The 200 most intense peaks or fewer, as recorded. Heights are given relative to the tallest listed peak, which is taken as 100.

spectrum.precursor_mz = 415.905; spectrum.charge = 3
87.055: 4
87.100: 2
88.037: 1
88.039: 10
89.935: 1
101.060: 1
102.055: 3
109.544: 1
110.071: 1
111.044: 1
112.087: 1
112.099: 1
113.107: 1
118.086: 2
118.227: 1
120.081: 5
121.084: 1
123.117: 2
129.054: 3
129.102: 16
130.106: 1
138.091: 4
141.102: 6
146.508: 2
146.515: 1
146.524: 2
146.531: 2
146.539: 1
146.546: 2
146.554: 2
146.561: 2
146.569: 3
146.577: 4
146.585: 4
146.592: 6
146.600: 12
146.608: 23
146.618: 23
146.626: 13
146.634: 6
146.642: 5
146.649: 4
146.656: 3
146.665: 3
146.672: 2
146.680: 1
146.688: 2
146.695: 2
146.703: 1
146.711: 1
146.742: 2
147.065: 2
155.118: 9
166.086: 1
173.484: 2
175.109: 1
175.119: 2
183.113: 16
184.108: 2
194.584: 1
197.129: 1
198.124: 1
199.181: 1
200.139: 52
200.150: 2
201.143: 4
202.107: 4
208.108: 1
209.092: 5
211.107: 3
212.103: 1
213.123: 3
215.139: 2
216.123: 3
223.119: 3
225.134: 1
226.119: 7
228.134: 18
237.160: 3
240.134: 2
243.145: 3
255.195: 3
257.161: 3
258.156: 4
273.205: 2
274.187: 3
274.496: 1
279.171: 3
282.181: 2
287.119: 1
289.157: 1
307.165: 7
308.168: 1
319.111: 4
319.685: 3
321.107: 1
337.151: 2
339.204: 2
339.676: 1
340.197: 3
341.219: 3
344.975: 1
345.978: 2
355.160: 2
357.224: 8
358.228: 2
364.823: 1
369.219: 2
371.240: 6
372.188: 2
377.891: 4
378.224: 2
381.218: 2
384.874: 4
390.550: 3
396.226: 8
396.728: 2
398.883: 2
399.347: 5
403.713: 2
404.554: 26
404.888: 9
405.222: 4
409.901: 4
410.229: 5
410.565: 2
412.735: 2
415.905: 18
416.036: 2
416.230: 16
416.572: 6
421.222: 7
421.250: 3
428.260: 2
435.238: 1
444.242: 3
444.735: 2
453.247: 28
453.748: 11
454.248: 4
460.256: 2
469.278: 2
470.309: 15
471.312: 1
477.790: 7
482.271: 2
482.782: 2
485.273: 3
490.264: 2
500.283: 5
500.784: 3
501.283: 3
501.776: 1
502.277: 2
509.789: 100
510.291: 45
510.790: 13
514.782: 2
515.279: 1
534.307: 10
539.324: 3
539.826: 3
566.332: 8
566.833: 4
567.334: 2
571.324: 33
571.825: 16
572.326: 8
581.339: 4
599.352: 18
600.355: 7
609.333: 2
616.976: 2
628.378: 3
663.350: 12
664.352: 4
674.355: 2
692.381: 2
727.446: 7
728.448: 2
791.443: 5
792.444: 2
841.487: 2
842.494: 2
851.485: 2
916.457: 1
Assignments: 118.09 is y1 +V; 274.19 is y2 +R; 421.22 is y3 +M(+15.99); 534.31 is y4 +I; 663.35 is y5 +E; 791.44 is y6 +K; 396.23 is y6++; 453.25 is y7++ +N; 509.79 is y8++ +L; 340.20 is y8+++; 566.33 is y9++ +L; 377.89 is y9+++; 228.13 is b2 +NL; 341.22 is b3 +L; 257.16 is y2-NH3; 357.22 is y3-CH4SO; 470.31 is y4-CH4SO; 599.35 is y5-CH4SO; 727.45 is y6-CH4SO; 841.49 is y7-CH4SO; 421.25 is y7-CH4SO++; 444.24 is y7-H2O++; 444.74 is y7-NH3++; 477.79 is y8-CH4SO++; 211.11 is b2-NH3; 87.06 is a1; 200.14 is a2; 409.90 is precursor-H2O+++; 410.23 is precursor-NH3+++; 415.91 is precursor+++; 372.19 is internal NKE; 485.27 is internal LNKE; 102.06 is Imm-E; 112.09 is Imm-R-NH3; 201.14 is a2 iso1; 358.23 is y3-CH4SO iso1; 378.22 is y9+++ iso1; 396.73 is y6++ iso1; 410.57 is precursor-NH3+++ iso1; 453.75 is y7++ iso1; 454.25 is y7++ iso2; 471.31 is y4-CH4SO iso1; 510.29 is y8++ iso1; 510.79 is y8++ iso2; 566.83 is y9++ iso1; 567.33 is y9++ iso2; 600.36 is y5-CH4SO iso1; 664.35 is y5 iso1; 728.45 is y6-CH4SO iso1; 792.44 is y6 iso1; 842.49 is y7-CH4SO iso1
Sequences that fit:
#1 NLLNKEIM(+15.99)RV (0.99)
Elemental formula: C53H96N16O16S | Calculated mass: 1244.6911 Da | Cleavages seen: 9 of 9 | Source protein: Kinetochore-associated protein 1 (KNTC1, P50748) | Protein's organism: Homo sapiens | Residues whose order the peaks leave open: none

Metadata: The analysed material came from Homo sapiens. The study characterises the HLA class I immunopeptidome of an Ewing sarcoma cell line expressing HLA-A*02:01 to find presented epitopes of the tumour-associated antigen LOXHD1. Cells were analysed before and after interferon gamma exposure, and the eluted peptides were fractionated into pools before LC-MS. Sample details: run type: fraction series; strain: SK-N-MC expressing HLA-A*02:01; material: cells; health: Ewing sarcoma; treatment: interferon gamma; dose: 100 IU/mL; time: 24 h; extract: HLA class I peptides (bb7.2 immunoprecipitation); fraction: 3. Digestion: none; peptides measured without protease treatment. Note that the data were acquired on Orbitrap Fusion with HCD fragmentation.